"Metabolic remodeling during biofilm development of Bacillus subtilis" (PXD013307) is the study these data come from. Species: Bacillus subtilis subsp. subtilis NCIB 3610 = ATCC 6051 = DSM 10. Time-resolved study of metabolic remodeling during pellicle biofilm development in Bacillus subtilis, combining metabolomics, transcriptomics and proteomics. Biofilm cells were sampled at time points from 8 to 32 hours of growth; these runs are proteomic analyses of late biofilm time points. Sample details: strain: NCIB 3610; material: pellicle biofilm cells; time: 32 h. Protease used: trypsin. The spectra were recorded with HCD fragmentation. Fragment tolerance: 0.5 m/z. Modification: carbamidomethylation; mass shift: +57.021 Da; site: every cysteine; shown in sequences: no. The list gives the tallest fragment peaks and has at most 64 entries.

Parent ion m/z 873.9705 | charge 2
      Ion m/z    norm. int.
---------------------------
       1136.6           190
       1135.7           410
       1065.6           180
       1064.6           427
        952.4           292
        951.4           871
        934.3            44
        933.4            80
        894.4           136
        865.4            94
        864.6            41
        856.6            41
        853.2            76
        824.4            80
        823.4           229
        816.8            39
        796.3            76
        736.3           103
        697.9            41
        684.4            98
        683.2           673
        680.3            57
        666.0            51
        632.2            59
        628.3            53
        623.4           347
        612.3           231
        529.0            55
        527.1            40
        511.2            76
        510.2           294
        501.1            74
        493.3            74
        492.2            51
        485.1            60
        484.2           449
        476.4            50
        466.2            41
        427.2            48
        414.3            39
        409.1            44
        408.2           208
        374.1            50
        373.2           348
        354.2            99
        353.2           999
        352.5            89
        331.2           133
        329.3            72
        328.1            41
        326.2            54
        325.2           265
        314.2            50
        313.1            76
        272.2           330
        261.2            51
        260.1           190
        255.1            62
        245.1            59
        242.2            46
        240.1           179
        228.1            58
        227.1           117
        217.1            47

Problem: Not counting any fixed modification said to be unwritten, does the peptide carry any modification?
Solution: Yes, this peptide carries cyclisation to pyroglutamate on the N-terminus.

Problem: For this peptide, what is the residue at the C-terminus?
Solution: Arginine (R).

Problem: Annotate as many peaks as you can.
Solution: {"353.2": "b(3)", "951.4": "y(9)", "683.2": "b(6)", "484.2": "b(4)", "1064.6": "y(10)", "1135.7": "y(11)", "373.2": "y(3)", "623.4": "y(5)", "272.2": "y(2)", "510.2": "y(4)", "952.4": "y(9) iso1", "325.2": "a(3)", "612.3": "b(5)", "823.4": "y(7)", "1136.6": "y(11) iso1", "1065.6": "y(10) iso1", "240.1": "b(2)", "894.4": "y(8)", "736.3": "y(6)", "354.2": "b(3) iso1", "684.4": "b(6) iso1", "824.4": "y(7) iso1", "511.2": "y(4) iso1", "796.3": "b(7)", "255.1": "y(2)-17", "485.1": "b(4) iso1", "492.2": "y(4)-18", "374.1": "y(3) iso1", "476.4": "y(9)^2+", "697.9": "y(13)^2+", "466.2": "b(4)-18"}

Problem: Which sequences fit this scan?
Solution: [-17.0265]-QQIMQALGASIIHTPR 99%

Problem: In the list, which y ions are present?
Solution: y2, y3, y4, y5, y6, y7, y8, y9, y10, y11 and y13.

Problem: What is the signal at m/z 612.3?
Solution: Assignment for m/z 612.3: b(5), i.e. the first 5 residues (QQIMQ), charge 1+.

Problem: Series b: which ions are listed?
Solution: b2, b3, b4, b5, b6 and b7.